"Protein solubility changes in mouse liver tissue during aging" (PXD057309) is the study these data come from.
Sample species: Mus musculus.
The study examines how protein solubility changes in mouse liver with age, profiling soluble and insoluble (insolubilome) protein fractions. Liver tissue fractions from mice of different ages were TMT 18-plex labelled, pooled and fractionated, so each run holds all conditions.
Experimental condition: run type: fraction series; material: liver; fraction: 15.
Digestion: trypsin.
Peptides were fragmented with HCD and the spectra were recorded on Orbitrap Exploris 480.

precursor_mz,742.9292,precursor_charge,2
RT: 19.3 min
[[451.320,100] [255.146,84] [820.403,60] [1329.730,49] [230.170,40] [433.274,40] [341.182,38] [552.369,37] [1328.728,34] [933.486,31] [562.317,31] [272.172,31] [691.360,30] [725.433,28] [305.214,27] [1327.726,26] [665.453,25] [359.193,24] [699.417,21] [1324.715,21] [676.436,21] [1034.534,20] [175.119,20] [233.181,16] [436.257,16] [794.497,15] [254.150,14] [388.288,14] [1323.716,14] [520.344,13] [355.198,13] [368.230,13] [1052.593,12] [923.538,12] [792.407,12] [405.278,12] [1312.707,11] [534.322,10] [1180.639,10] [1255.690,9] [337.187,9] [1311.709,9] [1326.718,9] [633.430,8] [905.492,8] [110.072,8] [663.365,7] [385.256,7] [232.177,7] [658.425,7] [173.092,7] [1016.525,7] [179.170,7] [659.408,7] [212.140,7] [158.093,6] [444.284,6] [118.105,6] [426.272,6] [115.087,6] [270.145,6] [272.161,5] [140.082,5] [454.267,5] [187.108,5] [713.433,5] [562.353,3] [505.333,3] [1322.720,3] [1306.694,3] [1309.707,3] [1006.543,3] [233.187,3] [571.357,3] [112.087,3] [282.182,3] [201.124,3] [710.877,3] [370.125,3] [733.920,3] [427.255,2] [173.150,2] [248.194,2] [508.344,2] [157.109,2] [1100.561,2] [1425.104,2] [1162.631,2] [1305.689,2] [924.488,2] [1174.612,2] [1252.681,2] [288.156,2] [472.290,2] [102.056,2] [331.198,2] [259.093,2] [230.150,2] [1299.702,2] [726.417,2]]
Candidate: (+304.21)-QEEELTK(+304.21) - 99%
Modifications: a TMTpro tag on the N-terminus and a TMTpro tag on K7 | Chemical formula: C52[13C]14H111N11[15N]4O22 | Precursor mass error: +4.0 ppm | Explained intensity: 38% | Backbone bonds with an ion: 6 of 6 | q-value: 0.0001 | Protein match: UBX domain-containing protein 4 (Ubxn4, Q8VCH8) | Protein positions: 241-247 | Protein's organism: Mus musculus | Precursor neutral mass: 1483.844 Da | Residues whose order the peaks leave open: none
Peak annotations:
ion	m/z
E immonium	102.06
whole tag	305.21
a1	405.28
b1	433.27
y1	451.32
a2	534.32
y2	552.37
b2	562.32
a3	663.37
y3	665.45
b3	691.36
prec-H2O 2+	733.92
a4	792.41
y4	794.50
b4	820.40
a5	905.49
y5	923.54
b5	933.49
a6	1006.54
b6-H2O	1016.53
b6	1034.53